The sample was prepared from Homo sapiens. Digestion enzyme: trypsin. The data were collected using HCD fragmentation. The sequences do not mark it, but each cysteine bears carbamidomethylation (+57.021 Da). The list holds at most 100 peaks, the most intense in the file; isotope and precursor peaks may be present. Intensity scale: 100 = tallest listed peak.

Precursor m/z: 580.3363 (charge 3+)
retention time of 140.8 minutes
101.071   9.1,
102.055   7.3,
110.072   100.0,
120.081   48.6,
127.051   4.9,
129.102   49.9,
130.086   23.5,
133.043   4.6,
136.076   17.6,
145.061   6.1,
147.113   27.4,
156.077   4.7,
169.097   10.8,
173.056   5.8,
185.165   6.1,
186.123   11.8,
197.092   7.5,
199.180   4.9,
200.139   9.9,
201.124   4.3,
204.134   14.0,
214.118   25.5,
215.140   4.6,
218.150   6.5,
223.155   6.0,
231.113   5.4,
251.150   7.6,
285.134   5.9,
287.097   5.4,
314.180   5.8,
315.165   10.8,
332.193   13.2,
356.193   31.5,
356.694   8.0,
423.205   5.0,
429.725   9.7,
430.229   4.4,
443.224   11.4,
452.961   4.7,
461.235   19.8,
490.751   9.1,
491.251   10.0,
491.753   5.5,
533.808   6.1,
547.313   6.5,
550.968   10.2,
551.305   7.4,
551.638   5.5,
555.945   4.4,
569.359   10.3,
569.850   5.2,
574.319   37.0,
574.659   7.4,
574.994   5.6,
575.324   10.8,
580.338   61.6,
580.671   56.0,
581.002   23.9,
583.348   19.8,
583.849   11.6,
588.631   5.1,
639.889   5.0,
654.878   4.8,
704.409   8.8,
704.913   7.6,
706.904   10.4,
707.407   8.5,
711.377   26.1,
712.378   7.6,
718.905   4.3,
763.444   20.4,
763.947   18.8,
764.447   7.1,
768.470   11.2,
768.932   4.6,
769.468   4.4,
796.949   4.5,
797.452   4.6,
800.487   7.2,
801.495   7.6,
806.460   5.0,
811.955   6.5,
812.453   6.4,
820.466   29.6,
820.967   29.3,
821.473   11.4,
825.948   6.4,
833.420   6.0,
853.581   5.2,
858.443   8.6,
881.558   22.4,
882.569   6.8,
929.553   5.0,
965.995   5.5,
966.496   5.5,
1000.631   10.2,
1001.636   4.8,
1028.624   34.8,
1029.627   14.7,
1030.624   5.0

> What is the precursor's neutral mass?
Neutral mass = 3 × (m/z − 1.00728) = 1737.987 Da.

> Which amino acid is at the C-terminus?
Lysine, symbol K.

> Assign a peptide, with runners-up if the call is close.
#1 VNLARLTLFHIEQGK (confidence 0.99)

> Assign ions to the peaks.
* 110.072 = immonium H
* 580.338 = parent+++
* 580.671 = parent+++ M+1
* 129.102 = y1-H2O
* 120.081 = immonium F
* 574.319 = y5
* 1028.624 = b9
* 356.193 = y6++
* 820.466 = y14++
* 820.967 = y14++ M+1
* 147.113 = y1
* 711.377 = y6
* 214.118 = b2
* 581.002 = parent+++ M+2
* 130.086 = y1-NH3
* 881.558 = b8
* 763.444 = y13++
* 461.235 = y4
* 583.348 = b10++
* 763.947 = y13++ M+1
* 1029.627 = b9 M+1
* 204.134 = y2
* 332.193 = y3
* 186.123 = a2
* 583.849 = b10++ M+1
* 443.224 = y4-H2O
* 821.473 = y14++ M+2
* 768.470 = b7
* 575.324 = y5 M+1
* 315.165 = y3-NH3
* 706.904 = y12++
* 1000.631 = a9
* 429.725 = y7++
* 101.071 = immonium Q
* 704.409 = b12++
* 858.443 = y7
* 707.407 = y12++ M+1
* 356.694 = y6++ M+1
* 704.913 = b12++ M+1
* 251.150 = HI internal
* 712.378 = y6 M+1
* 197.092 = b2-NH3
* 102.055 = immonium E
* 764.447 = y13++ M+2
* 882.569 = b8 M+1
* 811.955 = y14-NH3++
* 547.313 = y14+++
* 812.453 = y14-NH3++ M+1
* 223.155 = HI-CO internal
* 285.134 = FH internal
* 314.180 = y3-H2O
* 639.889 = b11++
* 1030.624 = b9 M+2
* 1001.636 = a9 M+1
* 215.140 = LT internal
* 797.452 = b14++ M+1
* 796.949 = b14++
* 769.468 = b7 M+1
* 430.229 = y7++ M+1